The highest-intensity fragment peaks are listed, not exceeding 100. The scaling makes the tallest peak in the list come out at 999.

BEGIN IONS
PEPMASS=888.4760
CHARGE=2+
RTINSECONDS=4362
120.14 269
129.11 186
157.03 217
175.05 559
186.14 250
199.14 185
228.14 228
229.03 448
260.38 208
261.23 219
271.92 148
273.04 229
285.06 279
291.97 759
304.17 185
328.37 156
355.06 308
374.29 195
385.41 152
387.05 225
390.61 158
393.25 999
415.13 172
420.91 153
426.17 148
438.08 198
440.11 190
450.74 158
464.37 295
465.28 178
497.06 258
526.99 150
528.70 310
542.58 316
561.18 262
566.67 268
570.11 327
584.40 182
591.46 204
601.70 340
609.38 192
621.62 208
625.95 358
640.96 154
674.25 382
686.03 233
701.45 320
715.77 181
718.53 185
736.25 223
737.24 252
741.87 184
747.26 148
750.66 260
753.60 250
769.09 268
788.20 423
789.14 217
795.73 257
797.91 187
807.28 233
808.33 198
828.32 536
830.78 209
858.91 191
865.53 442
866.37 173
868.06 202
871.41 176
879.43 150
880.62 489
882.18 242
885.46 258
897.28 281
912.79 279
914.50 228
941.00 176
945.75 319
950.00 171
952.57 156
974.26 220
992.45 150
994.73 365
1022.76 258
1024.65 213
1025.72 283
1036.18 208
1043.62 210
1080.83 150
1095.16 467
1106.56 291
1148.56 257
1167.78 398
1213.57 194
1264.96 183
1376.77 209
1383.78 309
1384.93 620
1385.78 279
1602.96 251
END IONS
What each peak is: y1 +R = 175.05 | y3 +FA = 393.25 | y7 = 865.53 | y8 +E = 994.73 | b2 +GQ = 186.14 | b3 +V = 285.06 | b9 = 1024.65 | b12 +PFD = 1383.78 | y2-H2O = 228.14 | y9-NH3 = 1106.56 | p-H2O++ = 879.43 | immonium F = 120.14 | y7 13C = 866.37
Assignment: GQVVLREELPFDFAR, probability 0.98
Elemental formula: C81H126N22O23
Monoisotopic mass: 1774.9366 Da
Explained intensity: 17%
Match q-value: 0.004
From protein: Glutamine--fructose-6-phosphate aminotransferase [isomerizing] (glmS, A0AAX3WDS7)
Location: 276-290
Organism: Methylorubrum extorquens
Precursor neutral mass: 1774.937 Da
Order not fixed by the main ion series: G1-Q2, V4-E7, P10-D12, F13-A14

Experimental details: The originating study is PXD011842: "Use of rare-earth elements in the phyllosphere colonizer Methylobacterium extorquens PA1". The sample comes from Methylorubrum extorquens PA1. Sample conditions: strain: PA1; material: bacterial cells. The protease used was trypsin. Peptides were fragmented with HCD and the spectra were recorded on Orbitrap Fusion. Fragment tolerance: 0.5 m/z.